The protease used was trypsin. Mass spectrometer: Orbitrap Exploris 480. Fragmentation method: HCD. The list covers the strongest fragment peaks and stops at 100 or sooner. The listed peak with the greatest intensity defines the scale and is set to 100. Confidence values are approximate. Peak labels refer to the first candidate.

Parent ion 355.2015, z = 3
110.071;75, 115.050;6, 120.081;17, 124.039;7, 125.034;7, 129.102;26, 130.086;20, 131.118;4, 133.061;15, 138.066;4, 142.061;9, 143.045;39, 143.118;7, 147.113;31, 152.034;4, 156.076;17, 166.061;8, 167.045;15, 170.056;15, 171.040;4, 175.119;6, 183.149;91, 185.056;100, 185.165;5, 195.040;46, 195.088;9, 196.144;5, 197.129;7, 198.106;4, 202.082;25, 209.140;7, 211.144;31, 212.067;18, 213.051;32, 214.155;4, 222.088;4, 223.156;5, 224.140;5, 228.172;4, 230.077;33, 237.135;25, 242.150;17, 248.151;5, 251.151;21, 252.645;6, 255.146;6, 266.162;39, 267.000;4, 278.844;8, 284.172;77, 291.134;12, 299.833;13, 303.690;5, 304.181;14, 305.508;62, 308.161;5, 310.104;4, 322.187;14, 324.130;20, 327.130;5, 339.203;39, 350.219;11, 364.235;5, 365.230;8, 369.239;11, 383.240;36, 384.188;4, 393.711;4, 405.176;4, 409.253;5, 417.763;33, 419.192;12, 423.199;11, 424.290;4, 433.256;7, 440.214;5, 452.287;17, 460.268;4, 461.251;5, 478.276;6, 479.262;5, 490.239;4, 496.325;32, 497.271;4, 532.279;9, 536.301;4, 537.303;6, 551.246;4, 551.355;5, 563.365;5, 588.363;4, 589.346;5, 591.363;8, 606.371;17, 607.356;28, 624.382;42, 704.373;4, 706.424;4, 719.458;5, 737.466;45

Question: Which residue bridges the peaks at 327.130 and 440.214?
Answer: Observed 113.084, residue mass 113.084, matched to leucine or isoleucine (L/I).

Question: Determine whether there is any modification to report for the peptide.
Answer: None.

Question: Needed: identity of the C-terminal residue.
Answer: That is lysine (K).

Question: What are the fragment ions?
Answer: 110.071 immonium H, 129.102 y1-H2O, 130.086 y1-NH3, 147.113 y1, 202.082 a2, 212.067 b2-H2O, 213.051 b2-NH3, 230.077 b2, 266.162 y2-H2O, 278.844 y7^3, 284.172 y2, 304.181 y5-NH3^2, 310.104 b3-NH3, 327.130 b3, 339.203 internal-PLQ, 350.219 internal-IVH, 365.230 y3-H2O, 369.239 y6^2, 383.240 y3, 409.253 y7-NH3^2, 417.763 y7^2, 440.214 b4, 452.287 internal-PLQI, 478.276 internal-QIVH, 496.325 y4, 551.246 b5-NH3, 551.355 internal-PLQIV, 607.356 y5-NH3, 624.382 y5, 737.466 y6

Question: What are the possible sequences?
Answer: DNPLQIVHK [0.99]